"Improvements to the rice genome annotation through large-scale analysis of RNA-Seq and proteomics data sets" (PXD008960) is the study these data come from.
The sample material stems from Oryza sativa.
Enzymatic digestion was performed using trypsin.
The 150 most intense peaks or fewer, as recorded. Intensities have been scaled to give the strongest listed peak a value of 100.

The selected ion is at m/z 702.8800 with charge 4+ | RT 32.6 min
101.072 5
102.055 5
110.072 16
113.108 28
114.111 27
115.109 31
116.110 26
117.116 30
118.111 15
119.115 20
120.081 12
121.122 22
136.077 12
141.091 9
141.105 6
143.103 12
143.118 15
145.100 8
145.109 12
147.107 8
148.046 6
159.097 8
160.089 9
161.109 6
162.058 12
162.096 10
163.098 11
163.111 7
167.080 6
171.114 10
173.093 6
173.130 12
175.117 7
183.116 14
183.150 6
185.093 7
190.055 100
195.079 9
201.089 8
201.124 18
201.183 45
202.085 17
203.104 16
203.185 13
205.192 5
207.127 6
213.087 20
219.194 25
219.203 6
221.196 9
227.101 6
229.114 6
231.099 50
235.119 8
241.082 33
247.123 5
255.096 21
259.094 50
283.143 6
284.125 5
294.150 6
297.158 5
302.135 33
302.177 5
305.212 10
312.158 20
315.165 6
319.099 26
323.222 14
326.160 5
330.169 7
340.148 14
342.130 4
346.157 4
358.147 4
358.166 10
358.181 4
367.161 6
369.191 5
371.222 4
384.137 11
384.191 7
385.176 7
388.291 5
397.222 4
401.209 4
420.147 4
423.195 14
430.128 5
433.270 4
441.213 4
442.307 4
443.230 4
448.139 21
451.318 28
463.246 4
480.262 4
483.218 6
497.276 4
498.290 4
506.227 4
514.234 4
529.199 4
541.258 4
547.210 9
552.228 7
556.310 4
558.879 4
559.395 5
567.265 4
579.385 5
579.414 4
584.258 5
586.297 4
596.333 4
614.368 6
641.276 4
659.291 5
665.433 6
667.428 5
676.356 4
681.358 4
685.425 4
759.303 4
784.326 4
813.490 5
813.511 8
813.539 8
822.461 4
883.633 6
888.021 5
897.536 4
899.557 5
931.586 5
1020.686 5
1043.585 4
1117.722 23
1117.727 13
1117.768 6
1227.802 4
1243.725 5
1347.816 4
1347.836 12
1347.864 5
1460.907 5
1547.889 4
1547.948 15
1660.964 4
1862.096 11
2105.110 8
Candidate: [+42.0106]-M[+15.9949]EEVTEAVSNLSITEPHK[+304.2054]K[+304.2054]
ID confidence: 0.99
Not ruled out: none close
Error: +2.6 ppm
Taxon: Oryza sativa
Observed mass: 2807.491 Da
Residues whose order the peaks leave open: T5-V8, N10-L11, T14-E15
Fragment ions:
m/z 102.055: immonium E
m/z 110.072: immonium H
m/z 113.108: tag reporter
m/z 114.111: tag reporter
m/z 115.109: tag reporter
m/z 116.110: tag reporter
m/z 117.116: tag reporter
m/z 118.111: tag reporter
m/z 119.115: tag reporter
m/z 121.122: tag reporter
m/z 162.058: a1
m/z 190.055: b1
m/z 284.125: TEA-18 internal
m/z 302.135: TEA internal
m/z 305.212: whole tag
m/z 312.158: EVT-18 internal
m/z 319.099: b2
m/z 330.169: EVT internal
m/z 358.166: EEV internal
m/z 420.147: a3
m/z 430.128: b3-18
m/z 442.307: y2^2+
m/z 448.139: b3
m/z 451.318: y1
m/z 529.199: b4-18
m/z 547.210: b4
m/z 584.258: b5-64
m/z 759.303: b6-18
m/z 883.633: y2
m/z 888.021: y10^2+
m/z 1020.686: y3
m/z 1117.727: y4
m/z 1347.836: y6
m/z 1460.907: y7
m/z 1547.948: y8
m/z 1862.096: y11